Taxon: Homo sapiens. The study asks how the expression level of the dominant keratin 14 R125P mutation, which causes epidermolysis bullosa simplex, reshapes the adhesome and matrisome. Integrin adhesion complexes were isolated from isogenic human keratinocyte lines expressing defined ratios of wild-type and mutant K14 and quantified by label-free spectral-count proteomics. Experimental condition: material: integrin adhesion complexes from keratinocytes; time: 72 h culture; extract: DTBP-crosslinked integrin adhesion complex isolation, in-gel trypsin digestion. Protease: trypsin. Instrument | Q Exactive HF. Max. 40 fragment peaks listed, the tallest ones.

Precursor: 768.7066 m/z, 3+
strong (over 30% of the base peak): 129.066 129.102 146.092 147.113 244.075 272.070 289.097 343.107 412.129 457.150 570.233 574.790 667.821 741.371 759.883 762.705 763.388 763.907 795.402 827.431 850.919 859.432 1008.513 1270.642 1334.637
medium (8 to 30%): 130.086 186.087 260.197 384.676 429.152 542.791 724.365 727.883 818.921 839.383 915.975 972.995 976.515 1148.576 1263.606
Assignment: QC(cam)ANLQAAIADAEQRGEM(ox)ALK
Confidence: firm
Modified residues: carbamidomethylation on C2 and oxidation on M18
Molecular formula: C93H158N30O34S2
Error: -0.8 ppm
Bonds covered: 12 of 20
Order taken from the database: Q1-C2, A12-A19
Fragment ions:
795.402 → y15^2
272.070 → b2-NH3
762.705 → prec-H2O^3
570.233 → b5-NH3
147.113 → y1
859.432 → y16^2
457.150 → b4-NH3
759.883 → y14^2
343.107 → b3-NH3
1334.637 → y12
289.097 → b2
129.102 → y1-H2O
827.431 → y16-CH4SO^2
1270.642 → y12-CH4SO
850.919 → y16-NH3^2
1008.513 → y19^2
667.821 → y12^2
574.790 → y10^2
130.086 → y1-NH3
724.365 → y13^2
915.975 → y17^2
839.383 → b8-H2O
727.883 → y14-CH4SO^2
1263.606 → y11
260.197 → y2
186.087 → internal AN
972.995 → y18^2
1148.576 → y10
976.515 → y19-CH4SO^2
542.791 → y10-CH4SO^2